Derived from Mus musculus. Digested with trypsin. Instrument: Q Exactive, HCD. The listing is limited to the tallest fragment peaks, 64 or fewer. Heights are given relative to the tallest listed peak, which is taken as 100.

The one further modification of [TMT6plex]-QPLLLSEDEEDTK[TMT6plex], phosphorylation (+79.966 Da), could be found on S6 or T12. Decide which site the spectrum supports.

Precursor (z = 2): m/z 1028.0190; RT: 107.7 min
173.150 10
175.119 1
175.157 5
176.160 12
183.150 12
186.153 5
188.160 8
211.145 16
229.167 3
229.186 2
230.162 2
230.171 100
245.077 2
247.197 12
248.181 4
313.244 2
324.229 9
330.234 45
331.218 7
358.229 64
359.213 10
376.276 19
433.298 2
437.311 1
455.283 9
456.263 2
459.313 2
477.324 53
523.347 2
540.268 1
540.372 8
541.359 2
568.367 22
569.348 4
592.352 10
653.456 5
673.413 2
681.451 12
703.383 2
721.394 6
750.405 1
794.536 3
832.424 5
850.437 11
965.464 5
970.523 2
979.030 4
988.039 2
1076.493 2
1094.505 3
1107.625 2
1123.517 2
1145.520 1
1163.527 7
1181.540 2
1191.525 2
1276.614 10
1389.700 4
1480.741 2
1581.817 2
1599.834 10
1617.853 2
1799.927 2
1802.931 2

The modification is on S6: [TMT6plex]-QPLLLS[Phospho]EDEEDTK[TMT6plex]. Compatible with y2 at 477.324, y3 at 592.352 and y5 at 850.437: S6. Not compatible: T12.

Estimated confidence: confident, 99%
Fragment matches: internal PL-CO at 183.150, internal PL at 211.145, cleaved tag at 230.171, internal ED at 245.077, internal PLL at 324.229, a1 at 330.234, b1 at 358.229, y1 at 376.276, internal PLLL at 437.311, b2 at 455.283, y2-H2O at 459.313, y2 at 477.324, a3 at 540.372, b3 at 568.367, y3 at 592.352, a4 at 653.456, b4 at 681.451, y4-H2O at 703.383, y4 at 721.394, b5 at 794.536, y5-H2O at 832.424, y5 at 850.437, y6 at 965.464, p-H3PO4(2+) at 979.030, y7-H2O at 1076.493, y7 at 1094.505, b8-H3PO4 at 1107.625, y8-H3PO4 at 1163.527, y9-H3PO4 at 1276.614, y10-H3PO4 at 1389.700, b11-H3PO4 at 1480.741, y12-H3PO4 at 1599.834